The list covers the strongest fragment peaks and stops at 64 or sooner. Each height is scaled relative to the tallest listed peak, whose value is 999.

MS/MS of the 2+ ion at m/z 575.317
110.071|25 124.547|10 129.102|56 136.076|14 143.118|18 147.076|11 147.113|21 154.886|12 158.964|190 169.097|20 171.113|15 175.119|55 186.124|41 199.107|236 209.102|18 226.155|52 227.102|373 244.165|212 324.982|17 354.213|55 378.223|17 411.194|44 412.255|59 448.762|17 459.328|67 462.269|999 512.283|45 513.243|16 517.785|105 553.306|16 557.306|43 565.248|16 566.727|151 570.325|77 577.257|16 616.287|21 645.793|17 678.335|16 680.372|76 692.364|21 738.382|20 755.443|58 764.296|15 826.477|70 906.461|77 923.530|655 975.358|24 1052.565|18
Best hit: PEPAK[Carbamidomethyl]SAPAPK, 90%
PTMs: carbamidomethylation on K5; Formula: C51H84N14O16; Theoretical neutral mass: 1148.6190 Da; Observed mass: 1148.619 Da; Order not shown by the fragments: S6-A7, P8-A9
Peak assignments: [(129.102, "y1-18"), (147.113, "y1"), (169.097, "internal PA"), (199.107, "a2"), (226.155, "y2-18"), (227.102, "b2"), (244.165, "y2"), (354.213, "internal PAK[Carbamidomethyl]"), (378.223, "y7^2+"), (412.255, "y4"), (462.269, "y9^2+"), (512.283, "internal PAK[Carbamidomethyl]SA"), (517.785, "y10-18^2+"), (570.325, "y6"), (738.382, "b7"), (755.443, "y7"), (826.477, "y8"), (906.461, "b9"), (923.530, "y9"), (1052.565, "y10")]

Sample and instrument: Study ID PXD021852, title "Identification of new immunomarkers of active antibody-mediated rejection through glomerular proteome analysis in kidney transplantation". The sample comes from Homo sapiens. Recorded for this sample: material: laser-microdissected glomeruli from FFPE kidney allograft biopsy. The protease used was trypsin. Acquisition instrument: Orbitrap Fusion Lumos.